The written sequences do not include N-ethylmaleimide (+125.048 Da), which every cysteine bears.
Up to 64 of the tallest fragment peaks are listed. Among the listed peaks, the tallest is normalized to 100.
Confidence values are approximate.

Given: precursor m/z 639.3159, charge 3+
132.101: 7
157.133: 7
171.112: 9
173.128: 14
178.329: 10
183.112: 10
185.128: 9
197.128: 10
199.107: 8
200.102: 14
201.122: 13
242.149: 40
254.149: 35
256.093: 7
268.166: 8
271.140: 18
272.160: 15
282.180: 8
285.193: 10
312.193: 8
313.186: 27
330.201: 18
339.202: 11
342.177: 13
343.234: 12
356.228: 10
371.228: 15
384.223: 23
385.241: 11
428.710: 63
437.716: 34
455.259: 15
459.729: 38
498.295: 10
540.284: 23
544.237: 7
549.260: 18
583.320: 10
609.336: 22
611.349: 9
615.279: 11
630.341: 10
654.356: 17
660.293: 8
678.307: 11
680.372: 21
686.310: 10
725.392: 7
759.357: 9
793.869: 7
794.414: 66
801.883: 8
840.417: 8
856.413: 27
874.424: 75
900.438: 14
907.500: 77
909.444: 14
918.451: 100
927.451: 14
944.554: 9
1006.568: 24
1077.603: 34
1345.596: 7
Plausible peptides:
  GALAAAQAADSAPVEAPAPTL plus an aluminium ion in place of three protons (+23.958 Da), site not determined (0.90)
Precursor neutral mass: 1914.926 Da
Matched peaks: y9 = 918.451 | b3 = 242.149 | b4 = 313.186 | b5 = 384.223 | AAQ internal = 271.140 | y3 = 330.201 | b8 = 654.356 | b6 = 455.259 | b11-H2O = 909.444 | y9-H2O = 900.438 | b11 = 927.451 | AAAQ internal = 342.177 | a4 = 285.193 | y5 = 498.295 | b7 = 583.320 | a5 = 356.228 | b10 = 840.417 | APV internal = 268.166 | y3-H2O = 312.193 | y1 = 132.101 | b9 = 725.392

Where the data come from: Species in the dataset: Yarrowia lipolytica and Rhodotorula toruloides. Conditions of this sample: strain: IFO0880; material: cells; method: label-free data-dependent acquisition, Orbitrap Fusion Lumos. Proteins were subjected to digestion with trypsin. The spectra were recorded with HCD fragmentation.